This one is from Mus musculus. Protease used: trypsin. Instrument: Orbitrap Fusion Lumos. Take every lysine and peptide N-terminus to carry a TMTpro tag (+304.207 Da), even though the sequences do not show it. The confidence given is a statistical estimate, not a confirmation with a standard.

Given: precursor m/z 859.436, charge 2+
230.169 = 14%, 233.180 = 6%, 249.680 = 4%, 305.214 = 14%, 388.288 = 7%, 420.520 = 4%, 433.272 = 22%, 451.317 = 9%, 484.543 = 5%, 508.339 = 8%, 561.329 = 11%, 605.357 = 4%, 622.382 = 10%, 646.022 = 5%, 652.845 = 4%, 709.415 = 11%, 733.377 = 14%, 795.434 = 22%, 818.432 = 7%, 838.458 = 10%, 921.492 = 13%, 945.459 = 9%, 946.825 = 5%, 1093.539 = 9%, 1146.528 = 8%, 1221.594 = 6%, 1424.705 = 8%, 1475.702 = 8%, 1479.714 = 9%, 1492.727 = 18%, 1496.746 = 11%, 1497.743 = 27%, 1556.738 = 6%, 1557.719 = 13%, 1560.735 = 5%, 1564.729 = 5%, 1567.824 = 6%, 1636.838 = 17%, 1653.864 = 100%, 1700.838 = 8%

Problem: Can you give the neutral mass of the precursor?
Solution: By the relation M = (m/z − 1.00728) × 2, M is 1716.857 Da.

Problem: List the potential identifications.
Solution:
1) QQGDM[+15.9949]ESNGK	99%

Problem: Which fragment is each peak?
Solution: 451.317 (y1) | 508.339 (y2) | 622.382 (y3) | 709.415 (y4) | 838.458 (y5) | 433.272 (b1) | 561.329 (b2) | 733.377 (b4) | 605.357 (y3-NH3) | 921.492 (y6-CH4SO) | 1093.539 (y8-CH4SO) | 1221.594 (y9-CH4SO) | 945.459 (b6-CH4SO) | 1146.528 (b8-CH4SO) | 305.214 (cleaved tag)